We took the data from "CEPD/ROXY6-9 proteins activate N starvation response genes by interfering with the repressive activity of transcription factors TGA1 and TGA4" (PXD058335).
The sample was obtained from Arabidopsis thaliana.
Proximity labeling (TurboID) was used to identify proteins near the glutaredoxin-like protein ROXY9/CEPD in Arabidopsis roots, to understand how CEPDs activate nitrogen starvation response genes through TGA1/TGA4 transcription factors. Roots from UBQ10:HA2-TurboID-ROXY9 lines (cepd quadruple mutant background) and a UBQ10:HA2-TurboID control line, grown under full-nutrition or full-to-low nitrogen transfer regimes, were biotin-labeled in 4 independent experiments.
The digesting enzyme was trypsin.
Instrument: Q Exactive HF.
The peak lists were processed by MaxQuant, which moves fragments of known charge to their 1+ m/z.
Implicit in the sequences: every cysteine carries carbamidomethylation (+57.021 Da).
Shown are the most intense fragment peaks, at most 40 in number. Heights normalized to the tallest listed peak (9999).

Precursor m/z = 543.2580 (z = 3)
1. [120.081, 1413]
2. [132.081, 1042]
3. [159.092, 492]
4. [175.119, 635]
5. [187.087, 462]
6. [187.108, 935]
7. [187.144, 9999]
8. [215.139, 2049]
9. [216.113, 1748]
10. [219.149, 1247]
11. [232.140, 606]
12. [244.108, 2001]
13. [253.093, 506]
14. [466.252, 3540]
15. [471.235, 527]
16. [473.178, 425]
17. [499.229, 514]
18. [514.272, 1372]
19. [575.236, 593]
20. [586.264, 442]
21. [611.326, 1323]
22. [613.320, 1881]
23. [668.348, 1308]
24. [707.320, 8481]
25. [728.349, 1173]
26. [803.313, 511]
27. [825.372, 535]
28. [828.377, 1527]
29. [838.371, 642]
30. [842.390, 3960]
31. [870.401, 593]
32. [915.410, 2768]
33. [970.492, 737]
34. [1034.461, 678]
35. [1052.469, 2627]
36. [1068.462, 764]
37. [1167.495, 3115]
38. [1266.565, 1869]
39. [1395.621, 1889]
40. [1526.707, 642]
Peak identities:
m/z 175.119: y1
m/z 514.272: y5
m/z 611.326: y6
m/z 668.348: y7
m/z 828.377: y8
m/z 915.410: y9
m/z 1052.469: y10
m/z 1167.495: y11
m/z 1266.565: y12
m/z 707.320: y13++
m/z 1526.707: y14
m/z 215.139: b2
m/z 1034.461: y10-H2O
m/z 1395.621: y13-H2O
m/z 187.144: a2
m/z 253.093: DH internal
m/z 499.229: FVDH internal
m/z 120.081: immonium F
Proposed peptide: TLFVDHSCGPPNGAR
Assignment confidence: 99%
Modified residues: only the fixed ones
Elemental formula: C69H106N22O22S
Monoisotopic mass: 1626.7573 Da
Mass error: -3.1 ppm
Intensity explained: 63%
Cleavages seen: 11 of 14
Observed mass: 1626.752 Da